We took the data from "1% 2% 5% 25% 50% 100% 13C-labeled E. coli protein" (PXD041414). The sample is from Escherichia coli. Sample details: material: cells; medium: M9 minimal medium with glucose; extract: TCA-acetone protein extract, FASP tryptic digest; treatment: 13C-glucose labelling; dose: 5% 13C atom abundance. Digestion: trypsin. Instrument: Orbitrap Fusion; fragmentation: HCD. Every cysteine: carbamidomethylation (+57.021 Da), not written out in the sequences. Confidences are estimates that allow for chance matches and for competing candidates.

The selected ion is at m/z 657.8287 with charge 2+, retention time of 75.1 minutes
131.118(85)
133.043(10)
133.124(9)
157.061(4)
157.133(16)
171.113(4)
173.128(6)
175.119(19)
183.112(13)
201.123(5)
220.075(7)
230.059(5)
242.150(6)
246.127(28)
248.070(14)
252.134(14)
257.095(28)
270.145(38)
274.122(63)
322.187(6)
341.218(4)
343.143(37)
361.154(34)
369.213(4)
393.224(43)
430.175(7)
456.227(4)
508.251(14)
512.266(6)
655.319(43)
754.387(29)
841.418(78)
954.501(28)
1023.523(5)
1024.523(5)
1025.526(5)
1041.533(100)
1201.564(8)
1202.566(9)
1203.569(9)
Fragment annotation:
- y9, 1041.533
- y7, 841.418
- b2, 274.122
- y5, 655.319
- y3, 393.224
- b3-H2O, 343.143
- b3, 361.154
- y6, 754.387
- y8, 954.501
- a2, 246.127
- y1, 175.119
- int. CS, 248.070
- y4, 508.251
- int. SL-H2O, 183.112
- imm. C(cam), 133.043
- y10 M+2, 1203.569
- y10 M+1, 1202.566
- y10, 1201.564
- int. CS-CO, 220.075
- y2, 322.187
- int. SL-CO, 173.128
- y9-H2O++, 512.266
- int. CS-H2O, 230.059
- y9-H2O M+2, 1025.526
- y9-H2O M+1, 1024.523
- int. SL, 201.123
- y9-H2O, 1023.523
- b4-H2O, 456.227
Shortlist:
1) LCSLSVFDAFR [near certain]
Modified residues: only the fixed ones | Theoretical neutral mass: 1313.6438 Da | Bonds covered: 10 of 10 | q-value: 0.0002 | Protein's organism: Escherichia coli | Neutral mass: 1313.643 Da | Residues whose order the peaks leave open: none